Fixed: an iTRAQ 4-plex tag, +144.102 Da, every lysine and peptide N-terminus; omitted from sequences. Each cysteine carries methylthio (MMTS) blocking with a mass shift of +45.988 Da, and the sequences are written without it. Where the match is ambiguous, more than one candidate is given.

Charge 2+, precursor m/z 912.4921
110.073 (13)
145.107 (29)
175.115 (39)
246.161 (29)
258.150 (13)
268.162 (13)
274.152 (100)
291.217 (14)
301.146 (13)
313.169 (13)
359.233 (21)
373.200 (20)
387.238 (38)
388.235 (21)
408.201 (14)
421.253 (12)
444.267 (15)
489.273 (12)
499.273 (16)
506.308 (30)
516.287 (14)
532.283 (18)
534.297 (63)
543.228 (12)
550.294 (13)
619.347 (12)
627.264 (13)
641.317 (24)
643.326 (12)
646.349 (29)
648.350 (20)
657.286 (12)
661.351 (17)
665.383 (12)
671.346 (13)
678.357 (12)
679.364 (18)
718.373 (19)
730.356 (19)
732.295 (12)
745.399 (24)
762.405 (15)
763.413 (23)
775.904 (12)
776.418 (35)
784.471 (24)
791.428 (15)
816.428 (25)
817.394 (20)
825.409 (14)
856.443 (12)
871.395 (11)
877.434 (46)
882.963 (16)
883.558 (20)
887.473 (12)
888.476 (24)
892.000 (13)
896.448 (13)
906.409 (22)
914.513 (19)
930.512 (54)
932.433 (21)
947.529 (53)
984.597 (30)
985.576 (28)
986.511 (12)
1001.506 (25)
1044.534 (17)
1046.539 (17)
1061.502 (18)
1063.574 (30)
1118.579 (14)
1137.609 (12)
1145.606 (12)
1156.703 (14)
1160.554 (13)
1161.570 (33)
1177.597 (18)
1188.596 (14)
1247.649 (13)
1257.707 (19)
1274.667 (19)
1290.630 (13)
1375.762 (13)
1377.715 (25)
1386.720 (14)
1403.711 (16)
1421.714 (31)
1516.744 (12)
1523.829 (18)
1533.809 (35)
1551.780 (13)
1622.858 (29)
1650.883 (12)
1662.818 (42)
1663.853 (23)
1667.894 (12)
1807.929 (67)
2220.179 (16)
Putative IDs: {"EIFIDDLRQEFVR": "99%"}
Monoisotopic mass: 1822.9699 Da
Share of listed intensity explained: 35%
Bond coverage: 11 of 12
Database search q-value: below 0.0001
Taxon: Acidithiobacillus ferrooxidans
Order taken from the database: L7-R8
Peak annotations: b1 = 274.152; b3 = 534.297; y7-NH3 = 930.512; y7 = 947.529; b6 = 877.434; y1 = 175.115; b2 = 387.238; y12-NH3 = 1533.809; a3 = 506.308; a1 = 246.161; tag ion = 145.107; b12-H2O(2+) = 816.428; a2 = 359.233; b9 = 1274.667; y9 = 1177.597; y4-H2O = 532.283; y8-H2O = 1044.534; b10 = 1403.711; b5 = 762.405; b10-NH3 = 1386.720; b3-H2O = 516.287; y4 = 550.294; y9-NH3 = 1160.554; y5 = 678.357; b11(2+) = 775.904; y3 = 421.253

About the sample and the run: The sample was obtained from Acidithiobacillus ferrooxidans ATCC 53993. The sample: strain: ATCC 53993; material: cells; itraq mix: control (114), adapted to 100 mM CdSO4 (115), 60 min shock in 75 mM CdSO4 (116). The enzyme used for digestion was trypsin. The experiment used TripleTOF 5600 as its mass spectrometer.